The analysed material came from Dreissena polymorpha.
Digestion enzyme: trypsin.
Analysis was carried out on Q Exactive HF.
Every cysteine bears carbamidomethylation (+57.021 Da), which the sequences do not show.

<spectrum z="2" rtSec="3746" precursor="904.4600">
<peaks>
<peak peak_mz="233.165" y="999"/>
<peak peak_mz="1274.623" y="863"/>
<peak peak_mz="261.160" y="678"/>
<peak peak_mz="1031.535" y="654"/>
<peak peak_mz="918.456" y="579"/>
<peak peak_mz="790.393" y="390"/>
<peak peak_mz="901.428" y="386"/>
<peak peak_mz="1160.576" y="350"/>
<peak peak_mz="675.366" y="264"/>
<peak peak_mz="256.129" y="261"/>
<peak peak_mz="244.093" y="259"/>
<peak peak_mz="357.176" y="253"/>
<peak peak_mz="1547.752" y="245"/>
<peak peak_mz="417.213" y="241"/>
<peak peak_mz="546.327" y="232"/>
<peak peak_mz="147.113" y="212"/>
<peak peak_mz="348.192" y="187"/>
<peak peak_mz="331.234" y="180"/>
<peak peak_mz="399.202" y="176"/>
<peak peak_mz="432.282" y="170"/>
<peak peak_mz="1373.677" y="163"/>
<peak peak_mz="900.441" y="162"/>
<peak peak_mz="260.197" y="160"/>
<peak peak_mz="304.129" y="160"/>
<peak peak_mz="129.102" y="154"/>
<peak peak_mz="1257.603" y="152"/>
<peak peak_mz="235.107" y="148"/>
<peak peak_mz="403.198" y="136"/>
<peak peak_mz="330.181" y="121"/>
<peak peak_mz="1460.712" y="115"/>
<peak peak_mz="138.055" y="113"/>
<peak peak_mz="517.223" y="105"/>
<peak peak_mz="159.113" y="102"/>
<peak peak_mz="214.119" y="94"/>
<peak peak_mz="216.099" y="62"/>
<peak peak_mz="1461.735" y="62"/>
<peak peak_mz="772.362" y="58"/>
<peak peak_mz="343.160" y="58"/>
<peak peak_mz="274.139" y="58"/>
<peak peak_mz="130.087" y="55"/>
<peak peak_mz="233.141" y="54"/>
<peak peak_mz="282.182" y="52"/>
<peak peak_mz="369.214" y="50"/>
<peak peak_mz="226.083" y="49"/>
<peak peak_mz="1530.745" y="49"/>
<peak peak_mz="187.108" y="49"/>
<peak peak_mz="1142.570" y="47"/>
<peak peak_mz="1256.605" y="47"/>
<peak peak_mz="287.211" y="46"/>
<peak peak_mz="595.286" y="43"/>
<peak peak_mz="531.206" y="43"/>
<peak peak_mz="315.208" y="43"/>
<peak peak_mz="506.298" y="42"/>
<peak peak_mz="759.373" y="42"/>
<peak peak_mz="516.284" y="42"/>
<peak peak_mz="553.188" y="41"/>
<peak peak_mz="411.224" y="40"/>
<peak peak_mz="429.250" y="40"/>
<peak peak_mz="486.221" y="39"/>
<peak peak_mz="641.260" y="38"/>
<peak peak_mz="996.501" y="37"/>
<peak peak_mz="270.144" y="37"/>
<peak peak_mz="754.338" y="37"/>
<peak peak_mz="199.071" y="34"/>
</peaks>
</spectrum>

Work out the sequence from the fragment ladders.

Precursor neutral mass is 1806.905 Da (m/z 904.4600, charge state 2+).

y ladder from the C-terminus, baseline water + proton = 19.018:
y1 147.113: +128.095 = K
y2 260.197: +113.084 = L/I
y3 331.234: +71.037 = A
y4 432.282: +101.048 = T
y5 546.327: +114.045 = N
y6 675.366: +129.039 = E
y7 790.393: +115.027 = D
y8 918.456: +128.063 = Q
y9 1031.535: +113.079 = L/I
y10 1160.576: +129.041 = E
y11 1274.623: +114.047 = N
y(n) 1460.712: +186.089 = a gap that fits W, or S + V (order open)
y(n) 1547.752: +87.040 = S
Between the last y ion and the whole peptide (MH+): 260.16 = a gap that fits F + L/I (order open)

b ions, from the N-terminus, starting at a proton (1.007):
b2 261.160: +260.153 = a gap that fits F + L/I (order open)
b3 348.192: +87.032 = S

What the steps support is [260.153 Da]S[186.089 Da]NELQDENTALK; they leave the rest open. I and L are not distinguished.

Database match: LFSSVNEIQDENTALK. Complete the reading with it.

260.153: LF, 260.152 by calculation
186.089: SV, 186.100 by calculation
Total: 1806.900 Da calculated, 1806.905 Da from the precursor.

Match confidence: 99%
Ion assignments:
m/z 233.165: a2
m/z 1274.623: y11
m/z 261.160: b2
m/z 1031.535: y9
m/z 918.456: y8
m/z 790.393: y7
m/z 901.428: y8-NH3
m/z 1160.576: y10
m/z 675.366: y6
m/z 256.129: SSV-H2O internal
m/z 244.093: NE internal
m/z 357.176: NEI internal
m/z 1547.752: y14
m/z 417.213: b4-H2O
m/z 546.327: y5
m/z 147.113: y1
m/z 348.192: b3
m/z 331.234: y3
m/z 432.282: y4
m/z 900.441: y8-H2O
m/z 260.197: y2
m/z 129.102: y1-H2O
m/z 1257.603: y11-NH3
m/z 235.107: FS internal
m/z 330.181: b3-H2O
m/z 1460.712: y13
m/z 159.113: SV-CO internal
m/z 214.119: VN internal
m/z 216.099: NT internal
m/z 343.160: VNE internal
m/z 274.139: SSV internal
m/z 130.087: y1-NH3
m/z 226.083: NE-H2O internal
m/z 187.108: SV internal
m/z 1142.570: y10-H2O
m/z 1256.605: y11-H2O
m/z 759.373: b7-H2O
m/z 516.284: b5-H2O
m/z 486.221: EIQD internal